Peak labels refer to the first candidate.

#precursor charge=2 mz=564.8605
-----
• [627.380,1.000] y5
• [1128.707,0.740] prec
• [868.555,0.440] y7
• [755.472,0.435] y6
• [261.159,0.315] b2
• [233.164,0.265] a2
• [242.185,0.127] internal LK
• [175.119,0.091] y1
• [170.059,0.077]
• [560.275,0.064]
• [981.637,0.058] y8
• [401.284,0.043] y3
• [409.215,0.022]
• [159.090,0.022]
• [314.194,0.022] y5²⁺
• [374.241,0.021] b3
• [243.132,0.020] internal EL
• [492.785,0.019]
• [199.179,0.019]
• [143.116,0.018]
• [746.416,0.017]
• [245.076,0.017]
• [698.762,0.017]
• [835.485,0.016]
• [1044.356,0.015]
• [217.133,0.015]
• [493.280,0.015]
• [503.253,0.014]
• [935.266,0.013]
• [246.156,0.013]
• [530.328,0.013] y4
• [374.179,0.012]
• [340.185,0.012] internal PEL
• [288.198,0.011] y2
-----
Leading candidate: FLLKPELLR (99%)
Calculated monoisotopic mass: 1127.7067 Da; Bond coverage: 8 of 8; Measured neutral mass: 1127.706 Da; Cleavage: one end was not made by the enzyme; Residues whose order the peaks leave open: none

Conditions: Source species: Homo sapiens. Conditions of this sample: strain: HCT116; material: cells; treatment: doxorubicin and biotin; dose: doxorubicin 1 µM; biotin 50 µM; time: 24 h; medium: McCoy's 5A with dialyzed FBS; extract: streptavidin enrichment of biotinylated proteins. The protease here was trypsin. Tandem mass spectra were obtained on Q Exactive. Note that fragments of known charge are reported as if singly charged.